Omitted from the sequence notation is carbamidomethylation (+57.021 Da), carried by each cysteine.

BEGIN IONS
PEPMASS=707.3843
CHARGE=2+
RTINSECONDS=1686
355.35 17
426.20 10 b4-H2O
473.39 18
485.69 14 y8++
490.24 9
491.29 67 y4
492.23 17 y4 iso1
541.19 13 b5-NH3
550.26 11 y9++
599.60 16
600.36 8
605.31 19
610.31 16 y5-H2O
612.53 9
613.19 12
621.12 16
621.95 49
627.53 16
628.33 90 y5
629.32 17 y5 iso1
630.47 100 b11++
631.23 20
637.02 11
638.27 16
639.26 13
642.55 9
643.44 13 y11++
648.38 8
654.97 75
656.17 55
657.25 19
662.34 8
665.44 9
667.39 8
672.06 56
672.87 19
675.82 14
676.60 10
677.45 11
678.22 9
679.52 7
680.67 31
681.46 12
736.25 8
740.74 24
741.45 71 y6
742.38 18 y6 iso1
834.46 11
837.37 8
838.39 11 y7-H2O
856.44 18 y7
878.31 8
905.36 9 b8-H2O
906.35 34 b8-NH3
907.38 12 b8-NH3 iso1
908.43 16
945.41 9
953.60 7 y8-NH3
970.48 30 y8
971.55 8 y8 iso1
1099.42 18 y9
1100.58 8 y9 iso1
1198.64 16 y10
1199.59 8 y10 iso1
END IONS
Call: QSVENDIHGLR[Label:13C(6)15N(4)]K[Label:13C(6)15N(2)] - 0.99
PTMs: a heavy SILAC label on R11 and a heavy SILAC label on K12
Elemental formula: C46[13C]12H98N14[15N]6O20
Intensity explained: 48%
Bonds covered: 9 of 11
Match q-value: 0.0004
Protein: Keratin, type I cytoskeletal 18 (KRT18, P05783)
Location: 176-187
Species: Homo sapiens
Observed mass: 1412.754 Da

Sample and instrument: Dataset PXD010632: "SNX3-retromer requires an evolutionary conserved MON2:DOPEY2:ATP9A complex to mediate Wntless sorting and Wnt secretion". Organism of origin: Homo sapiens. Recorded for this sample: strain: RPE-1; material: cell lysate; extract: GFP nanotrap immunoprecipitation; silac channels: GFP (light), GFP-SNX3 (medium), GFP-SNX12 (heavy). For digestion, trypsin was used. Spectra were recorded on LTQ Orbitrap Velos using CID fragmentation. Expect fragment mass errors of up to 0.5 m/z.